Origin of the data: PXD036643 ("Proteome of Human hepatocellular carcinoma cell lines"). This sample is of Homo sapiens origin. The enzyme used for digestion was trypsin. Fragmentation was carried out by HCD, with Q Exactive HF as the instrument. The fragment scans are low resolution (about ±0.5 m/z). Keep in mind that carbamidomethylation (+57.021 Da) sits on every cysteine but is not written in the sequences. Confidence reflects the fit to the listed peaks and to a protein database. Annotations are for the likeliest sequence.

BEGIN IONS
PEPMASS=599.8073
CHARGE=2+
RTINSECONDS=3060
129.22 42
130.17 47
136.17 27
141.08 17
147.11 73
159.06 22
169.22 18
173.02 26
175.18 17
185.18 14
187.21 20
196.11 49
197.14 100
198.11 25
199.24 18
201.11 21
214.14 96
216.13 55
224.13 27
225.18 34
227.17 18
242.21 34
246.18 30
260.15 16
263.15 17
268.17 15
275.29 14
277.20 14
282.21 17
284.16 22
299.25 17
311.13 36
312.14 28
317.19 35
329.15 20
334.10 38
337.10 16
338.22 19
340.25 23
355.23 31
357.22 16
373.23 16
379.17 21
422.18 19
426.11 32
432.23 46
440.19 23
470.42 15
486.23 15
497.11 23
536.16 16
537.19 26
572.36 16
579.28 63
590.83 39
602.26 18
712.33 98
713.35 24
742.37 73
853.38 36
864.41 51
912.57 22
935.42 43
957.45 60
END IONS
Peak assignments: 214.14 is a2, 742.37 is y6, 147.11 is y1, 579.28 is y5, 957.45 is y8, 864.41 is b7-H2O, 432.23 is y4, 935.42 is b8-H2O, 590.83 is p-H2O++, 311.13 is b3-H2O, 317.19 is y3, 242.21 is b2, 246.18 is y2, 136.17 is imm. Y, 224.13 is b2-H2O, 440.19 is b4-NH3, 329.15 is b3, 602.26 is b5-H2O, 299.25 is y3-H2O
Likeliest peptide: QLSQYFDAVK (high, 99%)
PTMs: none; Molecular formula: C55H83N13O17; Monoisotopic mass: 1197.6030 Da; Precursor error: -2.5 ppm; Share of listed intensity explained: 40%; Protein: WW domain-binding protein 11 (WBP11, Q9Y2W2); Taxon: Homo sapiens; Observed mass: 1197.600 Da; Stretches of unproven order: Q1-L2